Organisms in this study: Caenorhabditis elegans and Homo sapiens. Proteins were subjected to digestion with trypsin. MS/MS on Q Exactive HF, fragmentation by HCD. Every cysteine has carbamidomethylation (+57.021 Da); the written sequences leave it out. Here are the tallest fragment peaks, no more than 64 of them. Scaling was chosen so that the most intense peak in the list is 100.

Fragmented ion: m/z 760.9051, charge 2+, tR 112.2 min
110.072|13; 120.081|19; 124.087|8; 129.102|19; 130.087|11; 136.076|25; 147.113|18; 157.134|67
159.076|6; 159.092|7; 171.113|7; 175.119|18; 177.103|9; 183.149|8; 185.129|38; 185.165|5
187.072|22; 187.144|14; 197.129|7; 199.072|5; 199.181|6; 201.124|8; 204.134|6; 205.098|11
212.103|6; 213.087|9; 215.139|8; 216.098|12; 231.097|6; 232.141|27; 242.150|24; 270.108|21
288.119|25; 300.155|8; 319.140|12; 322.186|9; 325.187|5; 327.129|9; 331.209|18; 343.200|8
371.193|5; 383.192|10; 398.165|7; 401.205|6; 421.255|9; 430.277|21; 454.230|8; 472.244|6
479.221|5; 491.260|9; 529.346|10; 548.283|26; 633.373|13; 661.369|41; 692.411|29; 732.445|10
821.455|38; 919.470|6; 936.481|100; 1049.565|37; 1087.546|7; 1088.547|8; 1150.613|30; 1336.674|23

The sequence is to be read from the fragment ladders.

For the precursor at m/z 760.9051 in charge state 2+, the neutral mass is 1519.796 Da.

y fragments, read from the C-terminus, starting with one water and one proton (19.018):
y1 175.119: +156.101 = R
y2 232.141: +57.022 = G
y3 331.209: +99.068 = V
y4 430.277: +99.068 = V
y5 529.346: +99.069 = V
y6 692.411: +163.065 = Y
y7 821.455: +129.044 = E
y8 936.481: +115.026 = perhaps D
y9 1049.565: +113.084 = L/I
y10 1150.613: +101.048 = T
y? 1336.674: +186.061 = possibly W, or A + D, or E + G
Delta mass, final y ion to intact peptide (MH+): 184.13 = possibly A + L/I

b ladder as read from the N-terminus, with a proton (1.007) as the base:
b2 185.129: +184.122 = possibly A + L/I
b3 242.150: +57.021 = G
b4 371.193: +129.043 = E
b5 472.244: +101.051 = T

What the steps support is <gap 184.122>GETL<gap 115.026>EYVVVGR; they leave the rest open. L = Leu or Ile.

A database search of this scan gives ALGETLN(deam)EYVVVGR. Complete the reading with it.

AL weighs 184.121, for the gap of 184.122.
N(deam) weighs 115.027, for the gap of 115.026.
Whole peptide: calculated 1519.788 Da, measured 1519.796.

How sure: almost certain
Assignments: Y immonium = 136.076, a2 = 157.134, int. GE-CO = 159.076, int. LG = 171.113, y1 = 175.119, b2 = 185.129, int. GE = 187.072, int. TL-CO = 187.144, int. TL-H2O = 197.129, int. ET-H2O = 213.087, int. TL = 215.139, int. ET = 231.097, y2 = 232.141, b3 = 242.150, int. GET-H2O = 270.108, int. GET = 288.119, int. LGE = 300.155, y3 = 331.209, a4 = 343.200, b4 = 371.193, int. LGET = 401.205, y4 = 430.277, b5-H2O = 454.230, b5 = 472.244, y5 = 529.346, y6 = 692.411, y7 = 821.455, y8 = 936.481, y9 = 1049.565, y10 = 1150.613, y12 = 1336.674